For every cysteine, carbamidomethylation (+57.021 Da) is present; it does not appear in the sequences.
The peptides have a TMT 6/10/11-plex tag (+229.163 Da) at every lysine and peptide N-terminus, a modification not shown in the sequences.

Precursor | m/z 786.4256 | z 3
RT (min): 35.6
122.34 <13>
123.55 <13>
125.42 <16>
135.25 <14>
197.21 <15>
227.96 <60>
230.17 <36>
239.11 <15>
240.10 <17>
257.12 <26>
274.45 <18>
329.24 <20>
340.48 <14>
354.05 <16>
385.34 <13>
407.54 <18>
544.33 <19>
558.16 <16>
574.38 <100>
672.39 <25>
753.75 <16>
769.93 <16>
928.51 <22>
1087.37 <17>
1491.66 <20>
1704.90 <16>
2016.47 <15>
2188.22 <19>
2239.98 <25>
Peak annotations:
574.38 y3 +PTK
329.24 b1 +V
544.33 b3 +SQ
672.39 b4 +Q
928.51 b6 +QQ
230.17 whole tag
Assignment: VSQQQQQSQQQQQPTK (prob. 90%)
PTMs: only the fixed ones; Formula: C92[13C]8H167N29[15N]2O34; Error: +2.1 ppm; Bond coverage: 5 of 15; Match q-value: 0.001; Taxon: Drosophila melanogaster; Measured neutral mass: 2356.255 Da; Order taken from the database: S2-Q3, Q7-Q13, P14-K16

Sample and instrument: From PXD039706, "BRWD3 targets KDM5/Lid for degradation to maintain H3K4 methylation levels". The sample was prepared from Drosophila melanogaster. Sample conditions: material: embryos; time: 18-24 h after egg laying; extract: anti-HA immunoprecipitation; mixed conditions: BRWD3-HA IP and Oregon-R control IP, 3 replicates each. Protease for the digest: trypsin. These are HCD spectra acquired on Orbitrap Fusion.